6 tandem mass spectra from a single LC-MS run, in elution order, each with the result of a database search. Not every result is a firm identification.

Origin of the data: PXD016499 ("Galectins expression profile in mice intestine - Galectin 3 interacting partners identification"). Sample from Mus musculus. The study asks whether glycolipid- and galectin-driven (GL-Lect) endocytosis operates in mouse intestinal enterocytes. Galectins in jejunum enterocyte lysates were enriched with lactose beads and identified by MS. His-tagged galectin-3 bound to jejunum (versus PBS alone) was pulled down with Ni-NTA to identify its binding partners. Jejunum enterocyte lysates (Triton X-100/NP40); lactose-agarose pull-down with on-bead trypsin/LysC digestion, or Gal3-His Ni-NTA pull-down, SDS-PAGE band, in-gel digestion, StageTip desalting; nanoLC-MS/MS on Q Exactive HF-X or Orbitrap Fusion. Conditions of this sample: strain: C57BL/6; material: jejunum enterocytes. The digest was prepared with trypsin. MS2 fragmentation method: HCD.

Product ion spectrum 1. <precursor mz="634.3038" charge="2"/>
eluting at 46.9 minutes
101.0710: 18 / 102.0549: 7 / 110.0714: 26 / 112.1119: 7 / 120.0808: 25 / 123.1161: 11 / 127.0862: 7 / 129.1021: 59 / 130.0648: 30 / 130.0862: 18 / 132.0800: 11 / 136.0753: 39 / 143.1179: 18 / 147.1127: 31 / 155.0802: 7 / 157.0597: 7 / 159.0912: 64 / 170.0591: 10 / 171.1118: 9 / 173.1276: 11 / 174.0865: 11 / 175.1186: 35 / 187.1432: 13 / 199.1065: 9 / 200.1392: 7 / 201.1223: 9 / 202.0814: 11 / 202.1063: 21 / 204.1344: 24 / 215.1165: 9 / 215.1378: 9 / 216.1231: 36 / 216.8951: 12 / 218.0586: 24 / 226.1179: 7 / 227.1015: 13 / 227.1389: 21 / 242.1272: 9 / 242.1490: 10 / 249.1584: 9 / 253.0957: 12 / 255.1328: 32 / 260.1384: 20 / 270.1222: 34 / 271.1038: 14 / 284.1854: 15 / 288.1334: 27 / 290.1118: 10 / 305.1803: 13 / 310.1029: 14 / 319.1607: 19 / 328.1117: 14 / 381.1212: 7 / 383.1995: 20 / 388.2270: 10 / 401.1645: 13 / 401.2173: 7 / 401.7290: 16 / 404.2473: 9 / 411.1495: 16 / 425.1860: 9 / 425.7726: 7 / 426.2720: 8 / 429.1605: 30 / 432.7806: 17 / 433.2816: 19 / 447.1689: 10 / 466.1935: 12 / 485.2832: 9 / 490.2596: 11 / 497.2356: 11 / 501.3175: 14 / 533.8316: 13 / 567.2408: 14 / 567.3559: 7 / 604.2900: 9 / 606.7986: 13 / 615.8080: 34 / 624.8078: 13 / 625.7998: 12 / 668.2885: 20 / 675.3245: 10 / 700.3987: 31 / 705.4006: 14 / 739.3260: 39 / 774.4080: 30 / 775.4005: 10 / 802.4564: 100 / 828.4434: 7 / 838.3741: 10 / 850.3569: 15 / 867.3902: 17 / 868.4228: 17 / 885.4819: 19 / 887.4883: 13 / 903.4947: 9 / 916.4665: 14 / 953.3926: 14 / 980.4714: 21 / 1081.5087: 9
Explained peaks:
  147.1127 y1 +K
  204.1344 y2 +G
  319.1607 y3 +N[Deamidated]
  466.1935 y4 +M[Oxidation]
  567.2408 y5 +T
  668.2885 y6 +T
  739.3260 y7 +A
  867.3902 y8 +Q
  980.4714 y9 +L
  1081.5087 y10 +T
  288.1334 b2 +WT
  401.2173 b3 +L
  129.1021 y1-H2O
  130.0862 y1-NH3
  604.2900 y6-CH4SO
  675.3245 y7-CH4SO
  850.3569 y8-NH3
  425.1860 y8-H2O^2+
  916.4665 y9-CH4SO
  270.1222 b2-H2O
  260.1384 a2
  101.0710 imm(Q)
  159.0912 imm(W)
Assignment: WTLQATTM[Oxidation]N[Deamidated]GK
Confidence: near certain
Modified residues: oxidation on M8 and deamidation on N9

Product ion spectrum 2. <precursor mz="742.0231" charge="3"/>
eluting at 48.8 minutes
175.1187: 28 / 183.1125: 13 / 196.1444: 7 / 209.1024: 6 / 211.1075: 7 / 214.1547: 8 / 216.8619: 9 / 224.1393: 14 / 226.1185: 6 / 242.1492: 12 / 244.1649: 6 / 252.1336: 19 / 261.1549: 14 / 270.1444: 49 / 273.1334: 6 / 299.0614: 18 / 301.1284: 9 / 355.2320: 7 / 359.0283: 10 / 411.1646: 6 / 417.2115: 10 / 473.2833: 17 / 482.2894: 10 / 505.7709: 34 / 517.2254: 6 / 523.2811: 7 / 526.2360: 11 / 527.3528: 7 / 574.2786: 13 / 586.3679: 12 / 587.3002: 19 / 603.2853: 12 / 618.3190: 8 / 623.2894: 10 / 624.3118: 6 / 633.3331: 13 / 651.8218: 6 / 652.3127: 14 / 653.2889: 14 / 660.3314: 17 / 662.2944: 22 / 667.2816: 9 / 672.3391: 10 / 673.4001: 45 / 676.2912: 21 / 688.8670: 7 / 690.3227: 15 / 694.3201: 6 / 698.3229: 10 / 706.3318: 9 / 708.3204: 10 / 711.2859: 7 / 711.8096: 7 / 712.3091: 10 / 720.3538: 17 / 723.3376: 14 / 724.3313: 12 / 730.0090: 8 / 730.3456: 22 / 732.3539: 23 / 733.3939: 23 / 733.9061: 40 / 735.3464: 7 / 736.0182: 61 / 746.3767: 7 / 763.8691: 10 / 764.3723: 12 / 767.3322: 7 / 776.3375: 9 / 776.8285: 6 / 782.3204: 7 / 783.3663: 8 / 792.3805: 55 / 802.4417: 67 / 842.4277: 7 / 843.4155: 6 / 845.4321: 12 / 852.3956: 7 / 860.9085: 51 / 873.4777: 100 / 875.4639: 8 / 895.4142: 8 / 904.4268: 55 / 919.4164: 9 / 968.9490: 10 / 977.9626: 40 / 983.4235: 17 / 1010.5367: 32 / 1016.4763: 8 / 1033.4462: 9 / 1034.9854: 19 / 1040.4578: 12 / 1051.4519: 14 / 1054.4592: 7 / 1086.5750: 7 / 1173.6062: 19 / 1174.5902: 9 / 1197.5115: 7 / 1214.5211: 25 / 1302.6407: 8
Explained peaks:
  175.1187 y1 +R
  473.2833 y4 +ANI
  586.3679 y5 +I
  673.4001 y6 +S
  802.4417 y7 +E
  873.4777 y8 +A
  1010.5367 y9 +H
  505.7709 y9^2+
  1173.6062 y10 +Y
  587.3002 y10^2+
  1302.6407 y11 +E
  651.8218 y11^2+
  720.3538 y12^2+ +H
  763.8691 y13^2+ +S
  792.3805 y14^2+ +G
  860.9085 y15^2+ +H
  904.4268 y16^2+ +S
  603.2853 y16^3+
  977.9626 y17^2+ +F
  652.3127 y17^3+
  1034.9854 y18^2+ +N
  690.3227 y18^3+
  270.1444 b2 +[Acetyl]-LN
  417.2115 b3 +F
  698.3229 b6 +SHG
  1051.4519 b9 +SHE
  526.2360 b9^2+
  1214.5211 b10 +Y
  676.2912 b11^2+ +H
  711.8096 b12^2+ +A
  776.3375 b13^2+ +E
  783.3663 y14-H2O^2+
  852.3956 y15-NH3^2+
  895.4142 y16-H2O^2+
  252.1336 b2-H2O
  623.2894 b5-H2O
  1033.4462 b9-H2O
  517.2254 b9-H2O^2+
  1197.5115 b10-NH3
  667.2816 b11-H2O^2+
  1016.4763 b18-H2O^2+
  242.1492 a2
  736.0182 prec-H2O^3+
  209.1024 int(HA)
  273.1334 int(YH-CO)
  301.1284 int(YH)
  411.1646 int(GSHE)
  712.3091 b12^2+ isotope
  764.3723 y13^2+ isotope
Assignment: [Acetyl]-LNFSHGSHEYHAESIANIR
Confidence: likely

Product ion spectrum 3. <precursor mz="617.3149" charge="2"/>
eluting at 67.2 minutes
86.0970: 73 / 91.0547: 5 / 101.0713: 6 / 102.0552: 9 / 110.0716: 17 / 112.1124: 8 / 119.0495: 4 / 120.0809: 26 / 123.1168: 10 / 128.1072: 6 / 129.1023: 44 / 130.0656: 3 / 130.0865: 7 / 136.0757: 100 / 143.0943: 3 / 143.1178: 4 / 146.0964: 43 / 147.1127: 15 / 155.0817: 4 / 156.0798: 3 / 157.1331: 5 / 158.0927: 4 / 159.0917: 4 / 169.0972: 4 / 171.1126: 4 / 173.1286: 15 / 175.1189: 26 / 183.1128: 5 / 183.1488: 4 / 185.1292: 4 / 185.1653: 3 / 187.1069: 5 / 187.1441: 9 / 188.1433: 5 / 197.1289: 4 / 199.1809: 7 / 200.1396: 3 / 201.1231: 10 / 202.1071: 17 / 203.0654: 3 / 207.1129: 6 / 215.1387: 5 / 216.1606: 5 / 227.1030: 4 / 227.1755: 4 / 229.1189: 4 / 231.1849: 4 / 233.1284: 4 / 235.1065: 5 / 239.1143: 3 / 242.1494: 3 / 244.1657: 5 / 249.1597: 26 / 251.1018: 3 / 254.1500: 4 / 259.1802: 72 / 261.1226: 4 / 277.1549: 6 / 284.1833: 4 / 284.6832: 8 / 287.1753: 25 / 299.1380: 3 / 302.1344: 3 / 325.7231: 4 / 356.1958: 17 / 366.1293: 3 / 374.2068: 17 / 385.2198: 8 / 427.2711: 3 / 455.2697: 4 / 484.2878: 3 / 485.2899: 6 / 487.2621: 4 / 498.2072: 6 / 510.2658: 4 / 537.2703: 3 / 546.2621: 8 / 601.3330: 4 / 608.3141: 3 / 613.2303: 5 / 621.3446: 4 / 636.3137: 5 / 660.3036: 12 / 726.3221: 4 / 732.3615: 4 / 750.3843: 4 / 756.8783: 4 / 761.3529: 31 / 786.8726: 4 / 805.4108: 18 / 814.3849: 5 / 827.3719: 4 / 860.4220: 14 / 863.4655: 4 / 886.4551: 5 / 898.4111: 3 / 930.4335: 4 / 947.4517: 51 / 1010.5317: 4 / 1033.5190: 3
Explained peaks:
  175.1189 y1 +R
  546.2621 y5
  660.3036 y6 +N
  761.3529 y7 +T
  860.4220 y8 +V
  947.4517 y9 +S
  287.1753 b2 +[Delta:H(2)C(2)]-IF
  374.2068 b3 +S
  158.0927 y1-NH3
  930.4335 y9-NH3
  356.1958 b3-H2O
  455.2697 b4-H2O
  112.1124 a1
  259.1802 a2
  608.3141 prec-H2O^2+
  86.0970 imm(L/I)
  101.0713 imm(Q)
  102.0552 imm(E)
  120.0809 imm(F)
Assignment: [Delta:H(2)C(2)]-IFSVTNGGQER
Confidence: likely

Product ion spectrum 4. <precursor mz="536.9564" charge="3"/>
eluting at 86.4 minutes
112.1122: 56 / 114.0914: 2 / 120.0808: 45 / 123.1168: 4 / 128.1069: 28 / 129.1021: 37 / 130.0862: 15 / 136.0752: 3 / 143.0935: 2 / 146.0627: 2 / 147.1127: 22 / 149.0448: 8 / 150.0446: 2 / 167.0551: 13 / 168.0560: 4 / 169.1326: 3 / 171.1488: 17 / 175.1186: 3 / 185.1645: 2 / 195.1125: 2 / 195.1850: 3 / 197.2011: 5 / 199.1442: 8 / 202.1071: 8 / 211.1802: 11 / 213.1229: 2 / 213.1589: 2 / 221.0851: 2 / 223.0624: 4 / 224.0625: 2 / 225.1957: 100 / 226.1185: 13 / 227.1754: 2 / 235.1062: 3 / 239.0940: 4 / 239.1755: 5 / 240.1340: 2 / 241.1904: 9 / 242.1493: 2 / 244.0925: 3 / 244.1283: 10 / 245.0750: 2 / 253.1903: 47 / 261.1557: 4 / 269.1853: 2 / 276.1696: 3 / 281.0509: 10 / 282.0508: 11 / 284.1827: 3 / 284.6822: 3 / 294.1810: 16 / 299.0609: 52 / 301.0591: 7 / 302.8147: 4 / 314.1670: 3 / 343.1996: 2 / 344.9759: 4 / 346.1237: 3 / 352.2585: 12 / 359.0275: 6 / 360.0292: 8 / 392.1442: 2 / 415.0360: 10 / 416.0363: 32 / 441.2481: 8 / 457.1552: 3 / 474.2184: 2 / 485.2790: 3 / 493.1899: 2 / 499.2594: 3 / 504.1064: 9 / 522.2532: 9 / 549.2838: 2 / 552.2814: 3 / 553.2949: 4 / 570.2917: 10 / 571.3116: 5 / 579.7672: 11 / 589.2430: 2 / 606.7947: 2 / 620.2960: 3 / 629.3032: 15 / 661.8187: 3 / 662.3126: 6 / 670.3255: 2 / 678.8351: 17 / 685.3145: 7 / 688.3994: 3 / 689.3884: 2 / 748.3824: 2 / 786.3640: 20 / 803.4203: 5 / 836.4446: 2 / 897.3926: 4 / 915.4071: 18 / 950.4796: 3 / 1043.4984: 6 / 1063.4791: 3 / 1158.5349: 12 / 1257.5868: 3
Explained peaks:
  147.1127 y1 +K
  294.1810 y2 +F
  441.2481 y3 +F
  570.2917 y4 +E
  685.3145 y5 +D
  786.3640 y6 +T
  915.4071 y7 +E
  1043.4984 y8 +K
  522.2532 y8^2+
  1158.5349 y9 +D
  579.7672 y9^2+
  1257.5868 y10 +V
  629.3032 y10^2+
  678.8351 y11^2+ +V
  253.1903 b2 +[Delta:H(2)C(2)]-LL
  352.2585 b3 +V
  129.1021 y1-H2O
  130.0862 y1-NH3
  276.1696 y2-H2O
  552.2814 y4-H2O
  897.3926 y7-H2O
  620.2960 y10-H2O^2+
  670.3255 y11-NH3^2+
  112.1122 a1
  225.1957 a2
  171.1488 int(VV-CO)
  185.1645 int(LV-CO)
  199.1442 int(VV)
  213.1589 int(LV)
  244.1283 int(DK)
  245.0750 int(DE)
  346.1237 int(ETD)
  392.1442 int(DEF)
  474.2184 int(DKET)
  493.1899 int(TDEF)
  120.0808 imm(F)
Assignment: [Delta:H(2)C(2)]-LLVVDKETDEFFK
Confidence: likely

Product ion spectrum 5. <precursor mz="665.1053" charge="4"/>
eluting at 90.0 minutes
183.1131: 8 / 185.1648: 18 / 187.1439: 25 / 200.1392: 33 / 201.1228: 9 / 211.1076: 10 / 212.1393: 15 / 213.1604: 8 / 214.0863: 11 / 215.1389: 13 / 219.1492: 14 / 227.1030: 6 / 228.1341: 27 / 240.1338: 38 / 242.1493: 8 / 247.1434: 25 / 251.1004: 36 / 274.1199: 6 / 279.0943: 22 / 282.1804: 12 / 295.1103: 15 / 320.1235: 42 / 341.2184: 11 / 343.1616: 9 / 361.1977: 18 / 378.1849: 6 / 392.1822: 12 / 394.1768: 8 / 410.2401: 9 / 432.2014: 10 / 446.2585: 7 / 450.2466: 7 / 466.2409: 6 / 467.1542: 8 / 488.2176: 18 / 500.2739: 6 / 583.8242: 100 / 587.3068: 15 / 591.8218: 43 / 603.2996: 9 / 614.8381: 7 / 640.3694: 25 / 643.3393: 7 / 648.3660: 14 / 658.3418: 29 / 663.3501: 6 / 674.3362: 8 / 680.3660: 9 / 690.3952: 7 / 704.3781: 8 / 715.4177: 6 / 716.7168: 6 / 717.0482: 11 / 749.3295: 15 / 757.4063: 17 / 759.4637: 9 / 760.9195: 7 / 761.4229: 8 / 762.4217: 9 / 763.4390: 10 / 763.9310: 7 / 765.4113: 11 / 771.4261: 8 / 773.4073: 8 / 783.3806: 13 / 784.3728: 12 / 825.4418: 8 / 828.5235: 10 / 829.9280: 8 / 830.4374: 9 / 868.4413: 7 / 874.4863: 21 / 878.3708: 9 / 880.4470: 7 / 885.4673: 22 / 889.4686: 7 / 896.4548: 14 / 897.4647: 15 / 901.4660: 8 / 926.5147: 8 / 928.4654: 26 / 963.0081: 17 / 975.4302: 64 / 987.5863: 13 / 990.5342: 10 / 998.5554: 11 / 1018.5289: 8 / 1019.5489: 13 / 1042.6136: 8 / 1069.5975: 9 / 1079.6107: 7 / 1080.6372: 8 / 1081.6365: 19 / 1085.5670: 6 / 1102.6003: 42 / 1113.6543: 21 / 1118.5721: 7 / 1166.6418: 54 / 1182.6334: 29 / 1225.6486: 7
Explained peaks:
  432.2014 y3 +PC[Carbamidomethyl]R
  928.4654 y8
  704.3781 y12^2+
  760.9195 y13^2+ +L
  825.4418 y14^2+ +E
  889.4686 y15^2+ +Q
  963.0081 y16^2+ +F
  1019.5489 y17^2+ +I
  279.0943 b2 +DY
  392.1822 b3 +L
  251.1004 a2
  761.4229 y13^2+ isotope
Assignment: DYLVQIFQELTLHKPTQAVPC[Carbamidomethyl]R as its M+1 isotope
Confidence: very likely
Modified residues: carbamidomethylation on C21
Protein: Kelch-like ECH-associated protein 1 (Keap1, Q9Z2X8)
Taxon: Mus musculus

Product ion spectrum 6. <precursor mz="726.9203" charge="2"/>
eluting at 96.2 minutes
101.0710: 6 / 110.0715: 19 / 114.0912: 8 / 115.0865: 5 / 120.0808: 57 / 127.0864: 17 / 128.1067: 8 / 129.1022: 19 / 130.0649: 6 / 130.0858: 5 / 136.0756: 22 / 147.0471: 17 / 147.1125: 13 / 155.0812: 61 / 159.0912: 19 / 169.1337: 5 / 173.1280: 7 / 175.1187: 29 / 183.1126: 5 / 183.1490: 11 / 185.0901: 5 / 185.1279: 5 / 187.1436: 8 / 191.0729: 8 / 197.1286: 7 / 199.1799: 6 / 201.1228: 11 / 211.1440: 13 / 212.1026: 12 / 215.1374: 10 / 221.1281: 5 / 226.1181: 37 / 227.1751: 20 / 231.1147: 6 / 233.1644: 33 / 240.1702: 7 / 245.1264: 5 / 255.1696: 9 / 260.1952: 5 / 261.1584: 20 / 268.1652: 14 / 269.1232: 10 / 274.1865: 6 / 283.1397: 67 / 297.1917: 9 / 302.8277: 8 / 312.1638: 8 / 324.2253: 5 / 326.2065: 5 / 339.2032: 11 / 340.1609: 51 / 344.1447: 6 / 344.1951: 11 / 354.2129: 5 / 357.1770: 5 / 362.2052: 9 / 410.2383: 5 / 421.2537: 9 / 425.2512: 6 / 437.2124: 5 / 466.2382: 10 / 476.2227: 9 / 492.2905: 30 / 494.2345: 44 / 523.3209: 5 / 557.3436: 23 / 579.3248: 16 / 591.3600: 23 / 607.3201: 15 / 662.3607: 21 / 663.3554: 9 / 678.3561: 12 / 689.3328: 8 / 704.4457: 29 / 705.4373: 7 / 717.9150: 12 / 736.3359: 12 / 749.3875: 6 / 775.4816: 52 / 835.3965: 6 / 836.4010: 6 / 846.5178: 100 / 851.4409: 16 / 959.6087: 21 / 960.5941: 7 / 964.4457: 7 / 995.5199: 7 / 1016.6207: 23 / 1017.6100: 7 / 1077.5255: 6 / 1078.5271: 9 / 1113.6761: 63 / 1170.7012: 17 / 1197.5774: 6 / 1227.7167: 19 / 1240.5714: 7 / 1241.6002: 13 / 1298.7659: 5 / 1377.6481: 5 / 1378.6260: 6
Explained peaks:
  175.1187 y1 +R
  274.1865 y2 +V
  421.2537 y3 +F
  492.2905 y4 +A
  591.3600 y5 +V
  704.4457 y6 +L
  775.4816 y7 +A
  846.5178 y8 +A
  959.6087 y9 +L
  1016.6207 y10 +G
  1113.6761 y11 +P
  557.3436 y11^2+
  1170.7012 y12 +G
  1227.7167 y13 +G
  1298.7659 y14 +A
  155.0812 b2 +[Delta:H(2)C(2)]-AG
  226.1181 b3 +A
  283.1397 b4 +G
  340.1609 b5 +G
  437.2124 b6 +P
  494.2345 b7 +G
  607.3201 b8 +L
  678.3561 b9 +A
  749.3875 b10 +A
  476.2227 b7-H2O
  127.0864 a2
  312.1638 a5
  466.2382 a7
  579.3248 a8
  717.9150 prec-H2O^2+
  185.1279 int(LA)
  212.1026 int(GGP)
  268.1652 int(PGL)
  269.1232 int(GGPG)
  339.2032 int(PGLA)
  410.2383 int(PGLAA)
  523.3209 int(PGLAAL)
  120.0808 imm(F)
Assignment: [Delta:H(2)C(2)]-AGAGGPGLAALVAFVR
Confidence: very likely
Modified residues: an acetaldehyde adduct on the N-terminus
Protein: Methylthioribose-1-phosphate isomerase (Mri1, Q9CQT1)
Taxon: Mus musculus